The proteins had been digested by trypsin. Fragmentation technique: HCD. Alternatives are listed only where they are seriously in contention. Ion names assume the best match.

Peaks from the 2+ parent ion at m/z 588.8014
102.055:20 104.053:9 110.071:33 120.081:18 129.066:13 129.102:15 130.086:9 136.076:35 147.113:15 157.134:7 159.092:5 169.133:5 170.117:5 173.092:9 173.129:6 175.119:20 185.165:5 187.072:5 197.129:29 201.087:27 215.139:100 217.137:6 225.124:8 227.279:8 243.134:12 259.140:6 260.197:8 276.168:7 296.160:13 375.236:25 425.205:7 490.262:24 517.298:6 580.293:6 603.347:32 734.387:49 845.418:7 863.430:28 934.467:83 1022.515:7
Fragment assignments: 102.06 [a1], 104.05 [imm. M], 173.09 [int. AE-CO], 175.12 [y1], 201.09 [int. AE], 215.14 [a2], 225.12 [b2-H2O], 243.13 [b2], 259.14 [y2-NH3], 276.17 [y2], 296.16 [b3-H2O], 375.24 [y3], 425.21 [b4-H2O], 490.26 [y4], 580.29 [p-NH3++], 603.35 [y5], 734.39 [y6], 845.42 [y7-H2O], 863.43 [y7], 934.47 [y8]
Interpretation: EIAEMLDVTR
Conf.: 0.99
Error: +2.2 ppm
Share of listed intensity explained: 67%
Bonds covered: 8 of 9
Residues whose order the peaks leave open: E1-I2